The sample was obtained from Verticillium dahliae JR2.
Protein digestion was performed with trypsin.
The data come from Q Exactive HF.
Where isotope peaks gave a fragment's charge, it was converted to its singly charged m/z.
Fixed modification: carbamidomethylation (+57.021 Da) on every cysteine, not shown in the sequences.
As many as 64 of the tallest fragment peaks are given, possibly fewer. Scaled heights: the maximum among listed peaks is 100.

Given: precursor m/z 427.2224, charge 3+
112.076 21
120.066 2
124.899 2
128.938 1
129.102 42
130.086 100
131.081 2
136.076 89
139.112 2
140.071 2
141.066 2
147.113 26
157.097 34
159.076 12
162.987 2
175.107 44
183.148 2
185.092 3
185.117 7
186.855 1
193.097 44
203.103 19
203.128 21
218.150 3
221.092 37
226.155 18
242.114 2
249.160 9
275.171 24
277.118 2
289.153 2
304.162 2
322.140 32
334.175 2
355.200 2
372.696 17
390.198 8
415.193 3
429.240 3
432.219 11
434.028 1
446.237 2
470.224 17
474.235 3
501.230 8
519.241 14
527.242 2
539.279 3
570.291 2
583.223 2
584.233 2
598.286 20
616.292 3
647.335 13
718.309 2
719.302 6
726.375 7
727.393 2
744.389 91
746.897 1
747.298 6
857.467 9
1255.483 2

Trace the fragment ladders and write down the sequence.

Precursor: m/z 427.2224; charge: 3+; neutral mass: 1278.645 Da.

For the y series, read from the C-terminus and start from water plus a proton (19.018):
y1 147.113: +128.095 = K
y2 218.150: +71.037 = A
y3 275.171: +57.021 = G
y4 390.198: +115.027 = D
y5 519.241: +129.043 = E
y6 647.335: +128.094 = K
y7 744.389: +97.054 = P
y8 857.467: +113.078 = L/I
From: last y ion; to: whole peptide (MH+); difference: 422.19 = residues not identified by this step

These singly charged ions give only part of the sequence: (422.19 Da)LPKEDGAK. L stands for leucine or isoleucine, which have the same mass.

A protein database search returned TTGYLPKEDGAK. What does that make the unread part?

- TTGY: calculated 422.180, observed 422.19
Its calculated mass is 1278.646 Da, and the precursor gives 1278.645.

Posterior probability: 0.99
Annotation: 130.086 -> y1-NH3, 744.389 -> y7, 136.076 -> immonium Y, 175.107 -> a2, 193.097 -> internal GY-CO, 129.102 -> y1-H2O, 221.092 -> internal GY, 322.140 -> internal TGY, 147.113 -> y1, 275.171 -> y3, 598.286 -> internal PKEDGA, 203.103 -> b2, 226.155 -> internal PK, 372.696 -> y7^2, 470.224 -> internal PKED, 519.241 -> y5, 647.335 -> y6, 159.076 -> internal TG, 857.467 -> y8, 501.230 -> y5-H2O, 390.198 -> y4, 726.375 -> y7-H2O, 429.240 -> y8^2, 539.279 -> y10^2, 218.150 -> y2, 185.092 -> b2-H2O, 334.175 -> internal GYL, 355.200 -> internal PKE, 141.066 -> internal TG-H2O, 131.081 -> internal TG-CO, 242.114 -> b3-H2O, 527.242 -> internal PKEDG